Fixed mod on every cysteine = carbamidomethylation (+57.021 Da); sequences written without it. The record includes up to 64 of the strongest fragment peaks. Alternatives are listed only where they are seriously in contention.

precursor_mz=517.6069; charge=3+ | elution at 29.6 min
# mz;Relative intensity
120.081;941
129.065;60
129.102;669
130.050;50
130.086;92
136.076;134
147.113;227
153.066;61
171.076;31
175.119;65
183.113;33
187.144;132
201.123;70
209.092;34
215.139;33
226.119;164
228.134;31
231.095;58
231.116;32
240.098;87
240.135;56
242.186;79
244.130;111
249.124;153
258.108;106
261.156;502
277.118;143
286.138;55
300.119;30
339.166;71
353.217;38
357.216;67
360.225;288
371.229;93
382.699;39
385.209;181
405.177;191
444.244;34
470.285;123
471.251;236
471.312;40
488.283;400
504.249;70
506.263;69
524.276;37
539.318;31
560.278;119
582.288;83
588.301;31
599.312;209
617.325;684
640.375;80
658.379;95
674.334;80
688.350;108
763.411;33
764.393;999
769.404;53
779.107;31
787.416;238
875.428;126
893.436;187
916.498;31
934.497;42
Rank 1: IKEVSTEFEQVNK
Reliability: 0.99
Modifications: none
Matched intensity: 80%
Bond coverage: 9 of 12
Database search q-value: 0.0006
Annotated peaks:
ion	m/z
y1	147.113
y2	261.156
y3	360.225
y4	488.283
y5	617.325
y6	764.393
y6²⁺	382.699
y7	893.436
b2	242.186
b3	371.229
b6	658.379
b7	787.416
y1-H2O	129.102
y1-NH3	130.086
y2-NH3	244.130
y4-NH3	471.251
y5-H2O	599.312
y7-H2O	875.428
y10-NH3²⁺	582.288
b3-H2O	353.217
b5-H2O	539.318
b7-H2O	769.404
b7-H2O²⁺	385.209
internal QV	228.134
internal TE	231.095
internal EQ-H2O	240.098
internal EF-CO	249.124
internal EQ	258.108
internal EF	277.118
internal KEV	357.216
internal FEQ	405.177
internal KEVS	444.244
internal FEQV	504.249
immonium F	120.081

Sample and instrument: The sample is from Paramecium tetraurelia. The proteins had been digested by trypsin. The measurements were made on timsTOF Pro 2.